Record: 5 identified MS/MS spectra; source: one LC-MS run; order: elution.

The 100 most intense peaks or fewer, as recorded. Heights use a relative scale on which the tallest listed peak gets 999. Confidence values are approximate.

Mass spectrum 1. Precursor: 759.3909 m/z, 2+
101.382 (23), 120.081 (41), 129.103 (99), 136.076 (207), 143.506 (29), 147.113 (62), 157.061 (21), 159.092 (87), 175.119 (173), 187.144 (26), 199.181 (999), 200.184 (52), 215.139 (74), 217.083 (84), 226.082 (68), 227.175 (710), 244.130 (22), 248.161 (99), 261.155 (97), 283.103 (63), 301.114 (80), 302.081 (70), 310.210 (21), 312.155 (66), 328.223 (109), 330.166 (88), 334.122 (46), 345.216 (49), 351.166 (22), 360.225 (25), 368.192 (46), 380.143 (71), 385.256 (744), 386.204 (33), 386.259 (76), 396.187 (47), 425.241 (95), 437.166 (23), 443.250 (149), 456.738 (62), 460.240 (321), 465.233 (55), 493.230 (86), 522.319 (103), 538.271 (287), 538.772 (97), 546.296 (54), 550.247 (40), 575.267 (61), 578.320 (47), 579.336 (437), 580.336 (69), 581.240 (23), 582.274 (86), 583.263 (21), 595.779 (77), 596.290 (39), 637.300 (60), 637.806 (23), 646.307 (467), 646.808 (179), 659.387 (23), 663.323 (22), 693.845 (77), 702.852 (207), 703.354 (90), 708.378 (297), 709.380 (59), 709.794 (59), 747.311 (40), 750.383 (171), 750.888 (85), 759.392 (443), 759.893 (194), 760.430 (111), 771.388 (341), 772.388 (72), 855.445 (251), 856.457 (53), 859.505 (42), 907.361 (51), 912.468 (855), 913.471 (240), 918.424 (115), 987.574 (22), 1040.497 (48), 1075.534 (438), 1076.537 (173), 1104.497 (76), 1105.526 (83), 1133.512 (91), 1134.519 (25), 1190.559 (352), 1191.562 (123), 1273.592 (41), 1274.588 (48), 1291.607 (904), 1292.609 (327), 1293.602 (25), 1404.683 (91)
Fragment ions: y1 = 175.12 | y3 = 385.26 | y4 = 522.32 | y5 = 579.34 | y6 = 708.38 | y7 = 855.45 | y8 = 912.47 | y8^2 = 456.74 | y9 = 1075.53 | y9^2 = 538.27 | y10 = 1190.56 | y10^2 = 595.78 | y11 = 1291.61 | y11^2 = 646.31 | y12 = 1404.68 | y12^2 = 702.85 | b2 = 227.18 | b3 = 328.22 | b4 = 443.25 | y11-H2O = 1273.59 | y11-NH3 = 1274.59 | y11-H2O^2 = 637.30 | y12-H2O^2 = 693.85 | b3-H2O = 310.21 | b4-H2O = 425.24 | a2 = 199.18 | p-H2O^2 = 750.38 | p^2 = 759.39 | int(LT-CO) = 187.14 | int(LT) = 215.14 | int(TD) = 217.08 | int(LTD-H2O) = 312.16 | int(LTD) = 330.17 | int(TDY) = 380.14 | int(TDYG) = 437.17 | int(LTDY) = 493.23 | imm F = 120.08 | imm Y = 136.08 | a2 13C = 200.18 | y3 13C = 386.26 | y9^2 13C = 538.77 | y5 13C = 580.34 | y11-H2O^2 13C = 637.81 | y11^2 13C = 646.81 | y12^2 13C = 703.35 | y6 13C = 709.38 | p-H2O^2 13C = 750.89 | p^2 13C = 759.89 | y8 13C = 913.47 | y9 13C = 1076.54 | y10 13C = 1191.56 | y11 13C = 1292.61 | y11 13C2 = 1293.60
Call: ILTDYGFEGHPLR (prob. 99%)
Mods: none; Cleavages seen: 11 of 12; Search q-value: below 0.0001; Source protein: NADH dehydrogenase [ubiquinone] iron-sulfur protein 3 (NAD9, Q95748); Order taken from the database: P11-L12
Probably mixed in: ENGLWM[+15.9949]PVDPDTK (2+), giving y1 = 147.11 | y2 = 248.16 | b3 = 301.11 | y4 = 460.24 | y5 = 575.27 | b6 = 747.31 | y7 = 771.39 | y8 = 918.42 | y9 = 1104.50

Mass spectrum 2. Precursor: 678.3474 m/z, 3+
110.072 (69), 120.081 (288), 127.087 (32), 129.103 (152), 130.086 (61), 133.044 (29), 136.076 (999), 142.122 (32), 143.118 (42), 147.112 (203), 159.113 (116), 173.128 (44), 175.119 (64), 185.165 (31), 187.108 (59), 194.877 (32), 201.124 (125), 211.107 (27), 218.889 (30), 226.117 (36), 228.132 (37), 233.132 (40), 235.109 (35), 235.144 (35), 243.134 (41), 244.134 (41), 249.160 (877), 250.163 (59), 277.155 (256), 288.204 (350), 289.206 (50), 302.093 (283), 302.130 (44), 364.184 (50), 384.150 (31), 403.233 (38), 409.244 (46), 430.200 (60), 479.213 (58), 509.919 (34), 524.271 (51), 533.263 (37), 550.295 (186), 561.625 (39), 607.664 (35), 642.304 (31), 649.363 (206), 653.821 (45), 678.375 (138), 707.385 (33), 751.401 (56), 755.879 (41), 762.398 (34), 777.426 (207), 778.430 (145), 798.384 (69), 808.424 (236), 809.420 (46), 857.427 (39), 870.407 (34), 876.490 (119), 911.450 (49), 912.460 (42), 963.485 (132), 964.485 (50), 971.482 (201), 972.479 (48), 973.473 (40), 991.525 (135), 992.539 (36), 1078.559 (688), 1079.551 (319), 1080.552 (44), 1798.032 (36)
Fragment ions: y1 = 147.11 | y3 = 409.24 | y6 = 751.40 | y7 = 808.42 | y8 = 971.48 | b2 = 244.13 | b9 = 963.49 | y1-H2O = 129.10 | y1-NH3 = 130.09 | b2-H2O = 226.12 | imm F = 120.08 | imm Y = 136.08 | y7 13C = 809.42 | b9 13C = 964.49 | y8 13C = 972.48
Call: DKISISFGDVYGNEVYVK (prob. 90%)
Mods: none; Cleavages seen: 7 of 17; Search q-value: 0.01; Order taken from the database: D1-K2, I3-D9, N13-V15, Y16-V17
Probably mixed in: YLSDVQVFDLR (2+), giving y1 = 175.12 | b2 = 277.16 | y2 = 288.20 | y3 = 403.23 | b4 = 479.21 | y6 = 777.43 | y7 = 876.49 | y8 = 991.53 | y9 = 1078.56

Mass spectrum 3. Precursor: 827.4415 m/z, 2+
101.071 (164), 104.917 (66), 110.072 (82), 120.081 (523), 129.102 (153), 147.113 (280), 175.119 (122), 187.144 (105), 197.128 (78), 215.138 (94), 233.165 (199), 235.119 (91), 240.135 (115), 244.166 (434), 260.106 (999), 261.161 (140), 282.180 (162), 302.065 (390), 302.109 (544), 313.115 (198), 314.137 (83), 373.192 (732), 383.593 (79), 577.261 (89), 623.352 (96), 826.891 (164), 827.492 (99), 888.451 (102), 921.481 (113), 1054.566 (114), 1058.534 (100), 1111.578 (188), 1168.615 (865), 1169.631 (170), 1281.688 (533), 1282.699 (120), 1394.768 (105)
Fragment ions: y1 = 175.12 | y5 = 623.35 | y10 = 1054.57 | y11 = 1111.58 | y12 = 1168.62 | y13 = 1281.69 | y14 = 1394.77 | b2 = 260.11 | b3 = 373.19 | imm F = 120.08 | y13 13C = 1282.70
Call: VC[+57.0215]ILGGGFGGLYTALR (prob. 90%)
Mods: carbamidomethylation on C2; Cleavages seen: 7 of 15; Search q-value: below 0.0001; Order taken from the database: V1-C2, G7-L11, Y12-L15

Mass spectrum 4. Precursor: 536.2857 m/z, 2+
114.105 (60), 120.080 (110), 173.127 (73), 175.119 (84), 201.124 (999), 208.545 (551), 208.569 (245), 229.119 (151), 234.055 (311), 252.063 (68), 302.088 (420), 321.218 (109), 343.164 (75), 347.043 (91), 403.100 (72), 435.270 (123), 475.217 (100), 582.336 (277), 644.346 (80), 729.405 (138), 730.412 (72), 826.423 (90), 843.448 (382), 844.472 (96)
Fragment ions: y1 = 175.12 | y3 = 435.27 | y4 = 582.34 | y5 = 729.41 | y6 = 843.45 | b2 = 229.12 | b3 = 343.16 | y6-NH3 = 826.42 | a2 = 201.12 | imm F = 120.08 | y5 13C = 730.41
Call: DLNFFIFR (prob. 99%)
Mods: none; Cleavages seen: 5 of 7; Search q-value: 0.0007; Order taken from the database: D1-L2, I6-F7

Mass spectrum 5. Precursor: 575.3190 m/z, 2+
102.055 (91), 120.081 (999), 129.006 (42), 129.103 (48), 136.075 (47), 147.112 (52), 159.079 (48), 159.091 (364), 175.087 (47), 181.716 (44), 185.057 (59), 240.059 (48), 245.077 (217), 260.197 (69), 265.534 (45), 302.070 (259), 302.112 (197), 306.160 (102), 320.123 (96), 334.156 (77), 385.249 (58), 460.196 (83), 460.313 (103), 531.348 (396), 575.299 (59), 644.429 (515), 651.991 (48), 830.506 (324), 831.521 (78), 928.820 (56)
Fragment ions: y1 = 147.11 | y2 = 260.20 | y4 = 460.31 | y5 = 531.35 | y6 = 644.43 | y7 = 830.51 | b3 = 320.12 | y1-H2O = 129.10 | b3-H2O = 302.11 | int(FW-CO) = 306.16 | int(FW) = 334.16 | imm F = 120.08 | imm W = 159.09
Call: GDFWLASLLK (prob. 99%)
Mods: none; Cleavages seen: 6 of 9; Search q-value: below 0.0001; Order taken from the database: G1-F3, S7-L8

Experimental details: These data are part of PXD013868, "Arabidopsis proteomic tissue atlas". Species of origin: Arabidopsis thaliana. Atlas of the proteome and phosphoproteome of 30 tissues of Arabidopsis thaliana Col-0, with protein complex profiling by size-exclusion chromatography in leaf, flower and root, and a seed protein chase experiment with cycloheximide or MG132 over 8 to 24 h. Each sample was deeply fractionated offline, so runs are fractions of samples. Recorded for this sample: strain: Columbia-0; genotype: wild type. Cleaved with trypsin. Instrument used: Q Exactive HF. Fragmentation used: HCD.